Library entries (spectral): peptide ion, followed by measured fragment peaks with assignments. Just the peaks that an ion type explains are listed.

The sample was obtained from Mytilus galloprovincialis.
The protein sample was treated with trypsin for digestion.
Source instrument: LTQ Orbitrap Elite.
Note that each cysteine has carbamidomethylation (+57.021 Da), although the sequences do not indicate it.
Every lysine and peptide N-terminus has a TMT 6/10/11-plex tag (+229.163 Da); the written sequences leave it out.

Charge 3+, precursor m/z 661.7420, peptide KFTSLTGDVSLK
<pre>
1. [120.081, 5] "immonium F"
2. [230.170, 83] "cleaved tag"
3. [274.103, 11] "int TGD"
4. [294.218, 5] "b(1)^2+"
5. [367.752, 7] "b(2)^2+"
6. [376.275, 52] "y(1)"
7. [489.359, 25] "y(2)"
8. [518.333, 8] "b(5)^2+"
9. [559.434, 12] "a(1)"
10. [576.392, 62] "y(3)"
11. [587.427, 17] "b(1)"
12. [675.458, 30] "y(4)"
13. [734.494, 7] "b(2)"
14. [790.484, 6] "y(5)"
15. [835.544, 32] "b(3)"
16. [847.508, 25] "y(6)"
17. [894.578, 43] "a(4)"
18. [922.577, 44] "b(4)"
19. [948.554, 23] "y(7)"
20. [1061.630, 4] "y(8)"
21. [1136.706, 18] "b(6)"
22. [1148.668, 4] "y(9)"
23. [1193.716, 12] "b(7)"
24. [1308.753, 100] "b(8)"
</pre>
Match confidence: secure

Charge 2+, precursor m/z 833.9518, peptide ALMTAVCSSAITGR
<pre>
1. [112.087, 6] "immonium R-NH3"
2. [133.044, 15] "immonium C(cam)"
3. [158.093, 11] "y(1)-NH3"
4. [175.120, 27] "y(1)"
5. [215.115, 9] "y(2)-NH3"
6. [230.172, 100] "cleaved tag"
7. [232.142, 11] "y(2)"
8. [272.162, 8] "int TAV"
9. [273.214, 51] "a(1)"
10. [301.209, 76] "b(1)"
11. [316.163, 10] "y(3)-NH3"
12. [333.189, 9] "y(3)"
13. [386.299, 14] "a(2)"
14. [414.294, 53] "b(2)"
15. [545.335, 31] "b(3)"
16. [604.344, 8] "y(6)"
17. [646.385, 23] "b(4)"
18. [691.377, 11] "y(7)"
19. [717.420, 57] "b(5)"
20. [816.489, 47] "b(6)"
21. [851.408, 9] "y(8)"
22. [950.472, 10] "y(9)"
23. [1021.515, 14] "y(10)"
24. [1122.564, 20] "y(11)"
25. [1253.606, 33] "y(12)"
26. [1366.693, 17] "y(13)"
</pre>
Match confidence: secure

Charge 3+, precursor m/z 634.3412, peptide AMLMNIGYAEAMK
<pre>
1. [104.052, 11] "immonium M"
2. [136.076, 80] "immonium Y"
3. [173.092, 8] "int AE-CO"
4. [201.087, 8] "int AE"
5. [230.170, 41] "cleaved tag"
6. [273.212, 5] "a(1)"
7. [301.207, 18] "b(1)"
8. [376.276, 29] "y(1)"
9. [432.248, 35] "b(2)"
10. [507.315, 37] "y(2)"
11. [517.336, 7] "a(3)"
12. [545.331, 79] "b(3)"
13. [578.352, 47] "y(3)"
14. [648.380, 6] "a(4)"
15. [676.372, 60] "b(4)"
16. [689.379, 6] "y(4)-H2O"
17. [707.392, 19] "y(4)"
18. [762.416, 11] "a(5)"
19. [778.433, 20] "y(5)"
20. [790.415, 100] "b(5)"
21. [903.502, 16] "b(6)"
22. [960.521, 29] "b(7)"
</pre>
Match confidence: secure

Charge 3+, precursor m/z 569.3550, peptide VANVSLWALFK
<pre>
1. [120.081, 5] "immonium F"
2. [159.093, 100] "immonium W"
3. [230.172, 23] "cleaved tag"
4. [329.241, 11] "b(1)"
5. [376.277, 16] "y(1)"
6. [514.322, 40] "b(3)"
7. [523.346, 18] "y(2)"
8. [613.390, 39] "b(4)"
9. [636.433, 36] "y(3)"
10. [682.413, 51] "b(5)-H2O"
11. [700.425, 74] "b(5)"
12. [785.509, 10] "a(6)"
13. [795.494, 8] "b(6)-H2O"
14. [813.507, 74] "b(6)"
15. [1070.629, 11] "b(8)"
</pre>
Match confidence: secure